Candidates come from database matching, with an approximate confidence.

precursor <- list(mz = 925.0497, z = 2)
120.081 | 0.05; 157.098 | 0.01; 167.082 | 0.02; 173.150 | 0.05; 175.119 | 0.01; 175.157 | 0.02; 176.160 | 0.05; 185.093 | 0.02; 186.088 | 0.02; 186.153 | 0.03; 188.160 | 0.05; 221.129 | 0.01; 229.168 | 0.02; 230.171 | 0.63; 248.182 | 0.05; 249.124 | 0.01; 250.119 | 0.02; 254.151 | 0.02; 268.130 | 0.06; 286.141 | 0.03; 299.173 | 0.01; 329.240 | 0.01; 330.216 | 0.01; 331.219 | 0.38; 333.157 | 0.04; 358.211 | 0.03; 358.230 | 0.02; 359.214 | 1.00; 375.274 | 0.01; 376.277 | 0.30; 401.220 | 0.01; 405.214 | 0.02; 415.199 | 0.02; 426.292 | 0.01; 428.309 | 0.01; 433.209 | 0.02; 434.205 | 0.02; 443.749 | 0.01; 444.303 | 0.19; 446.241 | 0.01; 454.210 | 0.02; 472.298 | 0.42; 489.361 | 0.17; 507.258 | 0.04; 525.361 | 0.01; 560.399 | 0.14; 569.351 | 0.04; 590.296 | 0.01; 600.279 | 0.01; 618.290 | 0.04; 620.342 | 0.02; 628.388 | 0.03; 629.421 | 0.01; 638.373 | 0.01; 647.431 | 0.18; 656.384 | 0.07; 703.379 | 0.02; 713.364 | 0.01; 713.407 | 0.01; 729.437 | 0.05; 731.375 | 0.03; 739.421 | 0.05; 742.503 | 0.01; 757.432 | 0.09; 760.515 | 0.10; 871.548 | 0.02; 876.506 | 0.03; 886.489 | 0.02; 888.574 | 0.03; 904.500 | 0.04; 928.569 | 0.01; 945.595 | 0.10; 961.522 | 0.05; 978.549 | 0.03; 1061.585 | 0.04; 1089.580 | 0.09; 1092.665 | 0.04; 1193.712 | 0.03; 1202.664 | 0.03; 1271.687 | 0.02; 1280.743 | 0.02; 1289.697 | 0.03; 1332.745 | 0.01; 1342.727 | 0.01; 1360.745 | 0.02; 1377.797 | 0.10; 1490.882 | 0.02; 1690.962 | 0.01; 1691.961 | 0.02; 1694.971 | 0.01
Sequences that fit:
* [+229.1629]-ELPSTFGQLSALK[+229.1629] (confident, 99%)
Modifications: a TMT 6/10/11-plex tag on the N-terminus and a TMT 6/10/11-plex tag on K13
Error: +4.6 ppm
Intensity explained: 87%
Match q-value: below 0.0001
Protein match: Leucine-rich repeat-containing protein 57 (Lrrc57, Q9D1G5)
Protein positions: 99-111
Species: Mus musculus
Measured neutral mass: 1848.085 Da
Order taken from the database: none
Matched peaks: 120.081 (immonium F) | 157.098 (int PS-28) | 167.082 (int PS-18) | 185.093 (int PS) | 186.088 (int GQ) | 221.129 (int TF-28) | 230.171 (cleaved tag) | 249.124 (int TF) | 268.130 (int PST-18) | 286.141 (int PST) | 299.173 (int GQL) | 331.219 (a1) | 333.157 (int FGQ) | 359.214 (b1) | 376.277 (y1) | 433.209 (int PSTF) | 434.205 (int TFGQ) | 444.303 (a2) | 446.241 (int FGQL) | 472.298 (b2) | 489.361 (y2) | 560.399 (y3) | 569.351 (b3) | 618.290 (int PSTFGQ) | 628.388 (a4) | 629.421 (y4-18) | 638.373 (b4-18) | 647.431 (y4) | 656.384 (b4) | 729.437 (a5) | 739.421 (b5-18) | 742.503 (y5-18) | 757.432 (b5) | 760.515 (y5) | 871.548 (y6-17) | 876.506 (a6) | 886.489 (b6-18) | 888.574 (y6) | 904.500 (b6) | 928.569 (y7-17) | 945.595 (y7) | 961.522 (b7) | 1061.585 (a8) | 1089.580 (b8) | 1092.665 (y8) | 1193.712 (y9) | 1202.664 (b9) | 1271.687 (b10-18) | 1280.743 (y10) | 1289.697 (b10) | 1332.745 (a11) | 1342.727 (b11-18) | 1360.745 (b11) | 1377.797 (y11) | 1490.882 (y12)

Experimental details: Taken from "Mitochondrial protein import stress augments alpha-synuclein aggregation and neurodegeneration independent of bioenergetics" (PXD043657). Taxonomy: Mus musculus. Recorded for this sample: material: spinal cord, Triton X-100 insoluble fraction; extract: 0.5% Triton X-100 insoluble fraction. Peptides were generated by digestion with trypsin. The mass spectrometer used for acquisition was Orbitrap Fusion Lumos.